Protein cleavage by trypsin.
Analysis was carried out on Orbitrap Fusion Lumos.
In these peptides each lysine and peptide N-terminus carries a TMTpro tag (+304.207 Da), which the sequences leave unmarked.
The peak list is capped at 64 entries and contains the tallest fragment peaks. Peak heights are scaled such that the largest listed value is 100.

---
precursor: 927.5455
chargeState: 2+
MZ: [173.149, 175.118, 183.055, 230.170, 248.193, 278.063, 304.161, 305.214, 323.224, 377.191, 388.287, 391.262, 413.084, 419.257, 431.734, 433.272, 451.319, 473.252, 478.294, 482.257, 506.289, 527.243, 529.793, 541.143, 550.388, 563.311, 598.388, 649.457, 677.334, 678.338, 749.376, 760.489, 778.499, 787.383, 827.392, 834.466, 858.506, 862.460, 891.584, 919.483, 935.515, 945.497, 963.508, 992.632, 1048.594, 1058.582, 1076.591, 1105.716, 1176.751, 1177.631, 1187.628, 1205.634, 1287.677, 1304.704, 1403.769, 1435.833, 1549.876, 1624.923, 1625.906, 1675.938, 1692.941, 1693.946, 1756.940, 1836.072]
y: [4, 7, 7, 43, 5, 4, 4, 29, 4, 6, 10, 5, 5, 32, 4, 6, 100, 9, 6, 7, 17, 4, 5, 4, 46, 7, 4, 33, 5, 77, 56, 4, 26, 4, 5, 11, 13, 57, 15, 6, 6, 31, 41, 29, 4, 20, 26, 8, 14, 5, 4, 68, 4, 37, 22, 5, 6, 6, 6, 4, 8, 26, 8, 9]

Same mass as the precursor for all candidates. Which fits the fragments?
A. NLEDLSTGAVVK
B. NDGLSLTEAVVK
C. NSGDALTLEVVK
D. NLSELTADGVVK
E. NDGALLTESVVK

The peptide is NSGDALTLEVVK (C).

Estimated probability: 0.99
Ion assignments:
intact tag 305.214
a1+ 391.262
b1+ 419.257
y1+ 451.319
a2+ 478.294
b2+ 506.289
y2+ 550.388
b3+ 563.311
y3+ 649.457
b4+ 678.338
b5+ 749.376
y4-H2O+ 760.489
y4+ 778.499
a6+ 834.466
b6+ 862.460
y5+ 891.584
a7+ 935.515
b7-H2O+ 945.497
b7+ 963.508
y6+ 992.632
a8+ 1048.594
b8-H2O+ 1058.582
b8+ 1076.591
y7+ 1105.716
y8+ 1176.751
a9+ 1177.631
b9-H2O+ 1187.628
b9+ 1205.634
b10-NH3+ 1287.677
b10+ 1304.704
b11+ 1403.769
y11+ 1435.833